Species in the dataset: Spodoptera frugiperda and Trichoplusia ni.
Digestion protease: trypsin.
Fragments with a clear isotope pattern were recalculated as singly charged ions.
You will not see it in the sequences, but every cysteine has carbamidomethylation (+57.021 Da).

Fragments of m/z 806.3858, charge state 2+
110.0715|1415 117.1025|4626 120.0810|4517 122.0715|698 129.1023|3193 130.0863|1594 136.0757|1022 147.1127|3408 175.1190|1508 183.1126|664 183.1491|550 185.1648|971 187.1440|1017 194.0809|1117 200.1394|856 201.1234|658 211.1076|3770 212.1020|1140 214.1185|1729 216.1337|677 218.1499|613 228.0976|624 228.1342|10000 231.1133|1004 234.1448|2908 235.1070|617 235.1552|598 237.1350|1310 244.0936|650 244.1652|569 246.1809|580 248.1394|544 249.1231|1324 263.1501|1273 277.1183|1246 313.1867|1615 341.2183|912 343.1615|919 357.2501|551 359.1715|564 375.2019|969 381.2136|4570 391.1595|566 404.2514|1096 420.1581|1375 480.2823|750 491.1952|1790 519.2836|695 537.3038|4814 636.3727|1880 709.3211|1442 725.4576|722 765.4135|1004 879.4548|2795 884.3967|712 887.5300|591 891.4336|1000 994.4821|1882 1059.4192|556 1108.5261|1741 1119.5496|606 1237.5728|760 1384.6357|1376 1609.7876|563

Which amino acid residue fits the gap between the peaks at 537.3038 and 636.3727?
The gap comes to 99.0689. The residue that fits is valine (V), residue mass 99.0684.

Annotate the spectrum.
[(120.08, "imm F"), (129.10, "y1-H2O"), (130.09, "y1-NH3"), (147.11, "y1"), (200.14, "a2"), (211.11, "b2-NH3"), (216.13, "y2-H2O"), (228.13, "b2"), (234.14, "y2"), (235.11, "internal FS"), (244.09, "internal EN"), (249.12, "internal FE-CO"), (277.12, "internal FE"), (343.16, "internal NEV"), (375.20, "b3"), (381.21, "y3"), (391.16, "internal FEN"), (480.28, "y4"), (537.30, "y5"), (636.37, "y6"), (765.41, "y7"), (879.45, "y8"), (994.48, "y9"), (1108.53, "y10"), (1237.57, "y11"), (1384.64, "y12")]

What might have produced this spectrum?
* VQFENN(deam)NEVGVFSK (prob. 95%)

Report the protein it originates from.
Eukaryotic translation initiation factor 6 (LOC118269199, A0S6A4, Spodoptera frugiperda), residues 5 to 18; it is shared, with other genes numbering 1.

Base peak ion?
At m/z 228.1342 the ion is b2, which denotes the first 2 residues (VQ), charge 1+.

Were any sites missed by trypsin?
Zero.

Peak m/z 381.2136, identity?
The ion at m/z 381.2136 is y3, corresponding to the last 3 residues (FSK), charge 1+.